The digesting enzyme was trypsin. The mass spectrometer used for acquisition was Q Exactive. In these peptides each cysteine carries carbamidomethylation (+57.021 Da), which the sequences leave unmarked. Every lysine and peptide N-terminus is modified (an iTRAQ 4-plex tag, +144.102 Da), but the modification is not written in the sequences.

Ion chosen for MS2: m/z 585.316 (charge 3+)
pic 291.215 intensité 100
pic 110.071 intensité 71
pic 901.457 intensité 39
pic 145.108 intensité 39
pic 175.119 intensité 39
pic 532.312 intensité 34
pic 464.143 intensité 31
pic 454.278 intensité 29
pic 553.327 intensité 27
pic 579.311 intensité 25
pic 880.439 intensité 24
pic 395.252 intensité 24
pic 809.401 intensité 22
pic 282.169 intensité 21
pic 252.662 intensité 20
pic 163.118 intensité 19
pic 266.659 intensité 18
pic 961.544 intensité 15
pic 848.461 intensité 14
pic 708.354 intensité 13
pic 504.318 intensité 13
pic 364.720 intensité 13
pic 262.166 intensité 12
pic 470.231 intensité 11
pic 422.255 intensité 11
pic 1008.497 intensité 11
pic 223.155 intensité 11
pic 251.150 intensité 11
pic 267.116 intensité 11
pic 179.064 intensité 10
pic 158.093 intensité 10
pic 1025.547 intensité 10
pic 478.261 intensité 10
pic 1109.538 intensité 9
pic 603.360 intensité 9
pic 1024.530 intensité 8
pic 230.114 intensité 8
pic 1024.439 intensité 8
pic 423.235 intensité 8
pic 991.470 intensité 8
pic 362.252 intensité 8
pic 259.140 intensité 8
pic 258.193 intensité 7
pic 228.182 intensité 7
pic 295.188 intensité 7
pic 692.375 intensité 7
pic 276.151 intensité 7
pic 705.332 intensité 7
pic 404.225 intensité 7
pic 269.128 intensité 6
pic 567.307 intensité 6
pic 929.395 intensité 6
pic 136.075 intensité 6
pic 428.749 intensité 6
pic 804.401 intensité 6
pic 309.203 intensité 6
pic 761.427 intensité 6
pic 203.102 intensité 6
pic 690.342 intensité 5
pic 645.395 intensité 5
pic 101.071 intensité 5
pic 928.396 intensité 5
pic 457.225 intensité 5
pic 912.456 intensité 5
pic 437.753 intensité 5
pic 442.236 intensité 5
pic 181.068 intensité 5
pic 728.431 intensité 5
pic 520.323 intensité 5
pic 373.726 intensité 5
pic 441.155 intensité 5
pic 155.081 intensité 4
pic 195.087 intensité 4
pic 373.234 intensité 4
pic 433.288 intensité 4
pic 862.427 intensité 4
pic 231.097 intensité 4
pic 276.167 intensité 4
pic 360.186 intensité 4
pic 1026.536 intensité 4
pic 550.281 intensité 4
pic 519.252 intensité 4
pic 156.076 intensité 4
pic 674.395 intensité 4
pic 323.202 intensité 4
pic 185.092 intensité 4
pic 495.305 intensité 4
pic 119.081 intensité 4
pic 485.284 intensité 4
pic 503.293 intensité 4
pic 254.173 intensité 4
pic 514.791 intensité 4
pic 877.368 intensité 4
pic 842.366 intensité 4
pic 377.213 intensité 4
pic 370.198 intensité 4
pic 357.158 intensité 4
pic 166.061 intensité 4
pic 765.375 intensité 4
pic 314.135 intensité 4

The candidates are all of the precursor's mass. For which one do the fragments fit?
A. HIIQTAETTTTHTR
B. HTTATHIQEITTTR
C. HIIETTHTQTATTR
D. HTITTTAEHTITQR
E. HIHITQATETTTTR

Answer: E, HIHITQATETTTTR. b and y ions with a match: 4 for A, 7 for B, 5 for C, 4 for D and 18 for E.

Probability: 99%
Peak annotations: 101.071 -> Q immonium, 110.071 -> H immonium, 145.108 -> tag ion, 158.093 -> y1-NH3, 175.119 -> y1, 254.173 -> a1, 259.140 -> y2-NH3, 266.659 -> b3²⁺, 276.167 -> y2, 282.169 -> b1, 323.202 -> b4²⁺, 360.186 -> y3-NH3, 364.720 -> b5-H2O²⁺, 373.726 -> b5²⁺, 377.213 -> y3, 395.252 -> b2, 428.749 -> b6-H2O²⁺, 437.753 -> b6²⁺, 478.261 -> y4, 504.318 -> a3, 514.791 -> b8-H2O²⁺, 532.312 -> b3, 579.311 -> y5, 645.395 -> b4, 690.342 -> y6-H2O, 708.354 -> y6, 728.431 -> b5-H2O, 809.401 -> y7, 862.427 -> y8-H2O, 880.439 -> y8, 991.470 -> y9-NH3, 1008.497 -> y9, 1109.538 -> y10